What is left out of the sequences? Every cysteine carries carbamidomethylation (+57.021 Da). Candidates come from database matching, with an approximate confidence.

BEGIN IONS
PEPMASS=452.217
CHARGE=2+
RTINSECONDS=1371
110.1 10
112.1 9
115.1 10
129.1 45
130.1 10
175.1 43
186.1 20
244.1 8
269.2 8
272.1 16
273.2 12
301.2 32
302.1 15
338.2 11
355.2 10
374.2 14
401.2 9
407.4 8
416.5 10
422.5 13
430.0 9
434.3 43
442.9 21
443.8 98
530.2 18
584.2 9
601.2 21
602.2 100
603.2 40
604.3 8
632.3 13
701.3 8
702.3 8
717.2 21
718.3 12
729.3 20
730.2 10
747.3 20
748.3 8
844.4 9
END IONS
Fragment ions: [(129.1, "a1"), (175.1, "y1"), (244.1, "a2"), (272.1, "b2"), (301.2, "b5^2"), (374.2, "y3"), (401.2, "b3"), (530.2, "b4"), (584.2, "b5-NH3"), (601.2, "b5"), (632.3, "y5"), (701.3, "a6"), (729.3, "b6"), (747.3, "y6"), (748.3, "y6+i")]
Match: RDEEAQR
Certainty: almost certain, 99%
Competing matches: nothing close
Modifications: none
Elemental formula: C34H58N14O15
Calculated monoisotopic mass: 902.4206 Da
Matched intensity: 35%
Neutral mass: 902.419 Da
Residues whose order the peaks leave open: none

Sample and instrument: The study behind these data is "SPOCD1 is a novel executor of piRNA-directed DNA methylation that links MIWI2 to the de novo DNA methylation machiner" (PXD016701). This sample is of Mus musculus origin. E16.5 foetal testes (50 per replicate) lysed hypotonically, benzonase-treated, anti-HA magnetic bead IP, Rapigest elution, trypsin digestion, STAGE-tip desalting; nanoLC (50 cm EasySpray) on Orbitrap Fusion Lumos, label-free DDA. Recorded for this sample: material: foetal testis; time: embryonic day 16.5; genotype: Spocd1 HA-tagged (Spocd1HA/+); treatment: benzonase; extract: anti-HA immunoprecipitation. Digested with trypsin. Peptides were fragmented with HCD and the spectra were recorded on Orbitrap Fusion Lumos. Fragment masses are of low resolution, good to about 0.5 m/z.